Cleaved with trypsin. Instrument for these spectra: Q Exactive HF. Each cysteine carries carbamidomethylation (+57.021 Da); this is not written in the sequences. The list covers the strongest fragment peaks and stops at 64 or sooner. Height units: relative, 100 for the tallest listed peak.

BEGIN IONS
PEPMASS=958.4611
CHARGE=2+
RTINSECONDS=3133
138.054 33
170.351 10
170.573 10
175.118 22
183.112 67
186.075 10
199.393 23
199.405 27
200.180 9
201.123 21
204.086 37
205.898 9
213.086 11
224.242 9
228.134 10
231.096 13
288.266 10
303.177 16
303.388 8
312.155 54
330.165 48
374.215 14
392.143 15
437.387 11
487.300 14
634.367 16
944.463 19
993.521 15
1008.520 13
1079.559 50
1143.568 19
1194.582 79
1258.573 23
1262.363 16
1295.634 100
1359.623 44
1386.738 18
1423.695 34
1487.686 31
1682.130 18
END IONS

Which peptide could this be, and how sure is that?
VTEVQTDAQYM[Oxidation]FLAQR
Confidence: 99%
Other contenders: none

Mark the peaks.
  175.12 y1
  183.11 b2-H2O
  201.12 b2
  213.09 int TE-H2O
  228.13 int VQ
  231.10 int TE
  303.18 y2
  312.16 b3-H2O
  330.17 b3
  374.22 y3
  487.30 y4
  634.37 y5
  944.46 y7
  1008.52 y8-CH4SO
  1079.56 y9-CH4SO
  1143.57 y9
  1194.58 y10-CH4SO
  1258.57 y10
  1295.63 y11-CH4SO
  1359.62 y11
  1423.70 y12-CH4SO
  1487.69 y12

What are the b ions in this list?
b2 and b3.

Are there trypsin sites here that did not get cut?
No missed sites.

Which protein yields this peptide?
Spectrin beta chain (A0A3Q0KNV9), residues 1133 to 1148.